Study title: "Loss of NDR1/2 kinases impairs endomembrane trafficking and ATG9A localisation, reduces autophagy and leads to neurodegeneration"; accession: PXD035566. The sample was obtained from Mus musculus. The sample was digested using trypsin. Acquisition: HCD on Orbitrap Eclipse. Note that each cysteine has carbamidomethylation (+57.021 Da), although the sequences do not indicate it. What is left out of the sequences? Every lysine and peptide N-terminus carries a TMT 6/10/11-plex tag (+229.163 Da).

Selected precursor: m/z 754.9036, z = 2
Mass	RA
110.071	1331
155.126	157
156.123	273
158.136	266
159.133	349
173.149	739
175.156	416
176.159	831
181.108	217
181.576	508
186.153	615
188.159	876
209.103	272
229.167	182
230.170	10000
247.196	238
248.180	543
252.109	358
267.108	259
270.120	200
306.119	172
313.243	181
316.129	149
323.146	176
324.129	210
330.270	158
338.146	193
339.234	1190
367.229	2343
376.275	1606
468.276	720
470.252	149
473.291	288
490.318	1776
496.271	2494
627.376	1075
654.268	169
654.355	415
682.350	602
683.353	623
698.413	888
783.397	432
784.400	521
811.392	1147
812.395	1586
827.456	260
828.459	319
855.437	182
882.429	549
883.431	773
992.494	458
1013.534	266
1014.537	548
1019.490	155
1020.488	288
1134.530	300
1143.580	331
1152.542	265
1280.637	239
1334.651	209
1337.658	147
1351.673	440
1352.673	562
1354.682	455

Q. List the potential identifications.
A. HEWEAHNK
Confidence: almost certain

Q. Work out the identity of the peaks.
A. {"376.275": "y1+", "490.318": "y2+", "627.376": "y3+", "698.413": "y4+", "827.456": "y5+", "1013.534": "y6+", "367.229": "b1+", "496.271": "b2+", "682.350": "b3+", "811.392": "b4+", "882.429": "b5+", "1019.490": "b6+", "473.291": "y2-NH3+", "339.234": "a1+", "468.276": "a2+", "654.355": "a3+", "783.397": "a4+", "323.146": "int AHN", "338.146": "int EAH", "110.071": "immonium H", "230.170": "tag ion"}